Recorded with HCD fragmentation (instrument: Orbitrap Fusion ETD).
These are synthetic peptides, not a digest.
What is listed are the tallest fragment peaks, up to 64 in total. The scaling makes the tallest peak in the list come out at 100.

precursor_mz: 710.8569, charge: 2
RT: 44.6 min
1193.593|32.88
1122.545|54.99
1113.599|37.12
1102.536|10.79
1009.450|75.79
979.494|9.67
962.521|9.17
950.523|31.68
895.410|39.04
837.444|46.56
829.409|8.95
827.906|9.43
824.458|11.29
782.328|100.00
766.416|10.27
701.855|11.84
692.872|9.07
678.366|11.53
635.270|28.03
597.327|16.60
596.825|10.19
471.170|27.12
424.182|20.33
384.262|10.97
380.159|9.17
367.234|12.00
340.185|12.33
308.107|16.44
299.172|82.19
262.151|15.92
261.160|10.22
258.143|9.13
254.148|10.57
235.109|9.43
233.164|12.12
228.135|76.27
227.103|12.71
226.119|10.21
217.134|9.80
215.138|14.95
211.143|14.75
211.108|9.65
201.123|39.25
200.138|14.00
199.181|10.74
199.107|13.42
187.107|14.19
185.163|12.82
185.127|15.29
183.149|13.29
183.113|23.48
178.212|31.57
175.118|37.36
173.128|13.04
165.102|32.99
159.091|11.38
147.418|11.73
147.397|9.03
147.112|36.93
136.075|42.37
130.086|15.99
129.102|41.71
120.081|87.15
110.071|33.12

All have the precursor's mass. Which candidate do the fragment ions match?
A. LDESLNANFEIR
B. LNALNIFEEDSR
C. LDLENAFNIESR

(B)

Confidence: 0.99
Fragment annotation: 175.12 (y1 +R) | 262.15 (y2 +S) | 635.27 (y5 +EED) | 782.33 (y6 +F) | 895.41 (y7 +I) | 1009.45 (y8 +N) | 1122.55 (y9 +L) | 1193.59 (y10 +A) | 228.14 (b2 +LN) | 299.17 (b3 +A) | 211.11 (b2-NH3) | 200.14 (a2) | 701.86 (precursor-H2O++) | 185.13 (AL internal) | 233.16 (IF-CO internal) | 261.16 (IF internal) | 120.08 (Imm-F)